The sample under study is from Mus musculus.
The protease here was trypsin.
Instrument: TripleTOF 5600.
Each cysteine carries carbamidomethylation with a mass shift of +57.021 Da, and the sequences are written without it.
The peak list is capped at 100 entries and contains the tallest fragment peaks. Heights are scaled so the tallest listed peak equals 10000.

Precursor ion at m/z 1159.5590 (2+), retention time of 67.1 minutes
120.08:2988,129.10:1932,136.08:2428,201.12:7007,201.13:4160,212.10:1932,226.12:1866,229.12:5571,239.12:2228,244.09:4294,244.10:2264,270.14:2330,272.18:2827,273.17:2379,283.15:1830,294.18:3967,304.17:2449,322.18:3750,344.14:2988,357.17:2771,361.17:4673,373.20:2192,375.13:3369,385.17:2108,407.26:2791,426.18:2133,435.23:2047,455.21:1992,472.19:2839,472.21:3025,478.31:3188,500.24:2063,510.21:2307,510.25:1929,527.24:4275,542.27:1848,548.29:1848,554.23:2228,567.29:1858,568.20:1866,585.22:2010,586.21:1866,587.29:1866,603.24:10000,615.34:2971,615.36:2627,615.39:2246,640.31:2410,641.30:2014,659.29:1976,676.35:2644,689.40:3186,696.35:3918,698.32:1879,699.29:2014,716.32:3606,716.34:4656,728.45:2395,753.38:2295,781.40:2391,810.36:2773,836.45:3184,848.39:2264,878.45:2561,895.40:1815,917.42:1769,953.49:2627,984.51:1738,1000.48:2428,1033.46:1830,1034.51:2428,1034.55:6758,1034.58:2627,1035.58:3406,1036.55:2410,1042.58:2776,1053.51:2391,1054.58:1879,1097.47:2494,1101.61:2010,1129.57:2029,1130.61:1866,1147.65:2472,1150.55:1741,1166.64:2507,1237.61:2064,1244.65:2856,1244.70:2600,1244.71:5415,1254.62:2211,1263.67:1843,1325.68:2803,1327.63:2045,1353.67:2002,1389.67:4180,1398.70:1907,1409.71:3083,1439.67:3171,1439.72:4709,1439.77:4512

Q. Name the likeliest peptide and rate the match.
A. DIDQMLVNAM(+15.99)ENAEIHAIFK, 0.99

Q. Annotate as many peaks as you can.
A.
- Imm-F, 120.08
- a2, 201.12
- b2, 229.12
- y2, 294.18
- b3, 344.14
- int. IDQ, 357.17
- int. DQM, 375.13
- y3, 407.26
- b4, 472.21
- b5-H2O, 585.22
- b5-NH3, 586.21
- b5, 603.24
- y5, 615.36
- b6-H2O, 698.32
- b6-NH3, 699.29
- b6, 716.32
- y6, 728.45
- b9, 1000.48
- y9, 1042.58
- p-H2O^2, 1150.55
- y12-CH4SO, 1325.68
- y12, 1389.67
- y13-CH4SO, 1439.72

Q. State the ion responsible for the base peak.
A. The ion at m/z 603.24 is b5, corresponding to the first 5 residues (DIDQM), charge 1+.

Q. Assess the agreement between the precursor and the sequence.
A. Since the calculated m/z is 1159.5614, the error works out to -2.1 ppm.

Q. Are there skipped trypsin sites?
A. Zero missed sites.

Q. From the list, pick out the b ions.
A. b2, b3, b4, b5, b6 and b9.